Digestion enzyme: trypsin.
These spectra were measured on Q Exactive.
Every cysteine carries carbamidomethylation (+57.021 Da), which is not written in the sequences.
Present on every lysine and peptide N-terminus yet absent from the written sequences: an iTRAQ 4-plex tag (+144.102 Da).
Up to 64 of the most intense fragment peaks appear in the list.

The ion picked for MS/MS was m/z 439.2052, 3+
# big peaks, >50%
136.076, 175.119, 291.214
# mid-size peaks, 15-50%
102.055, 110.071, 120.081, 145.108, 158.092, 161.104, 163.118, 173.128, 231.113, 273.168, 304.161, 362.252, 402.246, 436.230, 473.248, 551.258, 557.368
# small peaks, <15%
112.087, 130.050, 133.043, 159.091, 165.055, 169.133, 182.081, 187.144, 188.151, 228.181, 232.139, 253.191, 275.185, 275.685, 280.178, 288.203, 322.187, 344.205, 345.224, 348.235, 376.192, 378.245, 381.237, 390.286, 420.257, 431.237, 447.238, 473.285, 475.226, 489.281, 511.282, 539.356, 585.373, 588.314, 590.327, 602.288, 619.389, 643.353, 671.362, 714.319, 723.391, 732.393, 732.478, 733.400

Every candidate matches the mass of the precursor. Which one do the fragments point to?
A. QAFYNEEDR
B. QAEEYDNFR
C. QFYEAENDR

B. The number of matched b and y ions is 3 for A, 9 for B and 2 for C.

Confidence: 99%
Labelled peaks: Imm-Y 136.076; y1 175.119; intact tag 145.108; Imm-F 120.081; y1-NH3 158.092; Imm-E 102.055; y3 436.230; y4 551.258; b3 473.248; b1 273.168; b4 602.288; b2 344.205; Imm-R-NH3 112.087; y2 322.187; y5 714.319